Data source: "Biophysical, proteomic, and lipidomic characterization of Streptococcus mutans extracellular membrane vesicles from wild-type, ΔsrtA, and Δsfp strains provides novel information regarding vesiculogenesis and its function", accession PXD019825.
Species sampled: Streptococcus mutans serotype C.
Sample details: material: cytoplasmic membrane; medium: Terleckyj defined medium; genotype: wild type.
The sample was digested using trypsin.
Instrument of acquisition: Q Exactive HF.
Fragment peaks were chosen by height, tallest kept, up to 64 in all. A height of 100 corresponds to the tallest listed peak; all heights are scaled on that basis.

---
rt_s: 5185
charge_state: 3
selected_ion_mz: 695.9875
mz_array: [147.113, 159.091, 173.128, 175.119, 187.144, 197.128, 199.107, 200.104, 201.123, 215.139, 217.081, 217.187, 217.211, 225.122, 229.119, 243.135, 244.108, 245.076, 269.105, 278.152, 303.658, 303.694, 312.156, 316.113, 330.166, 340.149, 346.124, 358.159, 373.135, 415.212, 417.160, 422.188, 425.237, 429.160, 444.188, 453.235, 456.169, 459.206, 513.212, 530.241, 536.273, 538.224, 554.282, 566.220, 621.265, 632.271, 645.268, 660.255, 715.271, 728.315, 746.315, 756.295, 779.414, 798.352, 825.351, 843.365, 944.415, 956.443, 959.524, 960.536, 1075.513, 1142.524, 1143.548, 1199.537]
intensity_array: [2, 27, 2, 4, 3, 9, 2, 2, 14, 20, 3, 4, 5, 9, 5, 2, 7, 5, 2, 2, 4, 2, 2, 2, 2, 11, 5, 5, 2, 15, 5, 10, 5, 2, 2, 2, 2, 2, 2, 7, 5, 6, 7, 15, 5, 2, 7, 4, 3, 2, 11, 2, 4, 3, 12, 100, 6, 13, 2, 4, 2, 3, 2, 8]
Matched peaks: 147.113 = y1; 278.152 = y2; 415.212 = y3; 530.241 = y4; 645.268 = y5; 746.315 = y6; 843.365 = y7; 422.188 = y7²⁺; 956.443 = y8; 1142.524 = y9; 1199.537 = y10; 243.135 = b2; 358.159 = b3; 944.415 = b9; 513.212 = y4-NH3; 728.315 = y6-H2O; 825.351 = y7-H2O; 225.122 = b2-H2O; 340.149 = b3-H2O; 453.235 = b4-H2O; 554.282 = b5-H2O; 798.352 = b7-H2O; 215.139 = a2; 330.166 = a3; 199.107 = internal PT; 201.123 = internal LD-CO; 217.081 = internal TD; 229.119 = internal LD; 244.108 = internal GW; 245.076 = internal DE; 269.105 = internal HM; 316.113 = internal DEA; 346.124 = internal TDE; 373.135 = internal DEAG; 417.160 = internal TDEA; 429.160 = internal PTDD; 444.188 = internal EAGW; 459.206 = internal ITDE; 566.220 = internal PTDDH; 159.091 = W immonium
Best candidate: ELDITDEAGWIPTDDHMK (99%)
Molecular formula: C90H136N22O33S; Calculated mass: 2084.9361 Da; Share of listed intensity explained: 80%; Bond coverage: 12 of 17; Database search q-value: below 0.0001; Protein's organism: Streptococcus mutans; Measured neutral mass: 2084.941 Da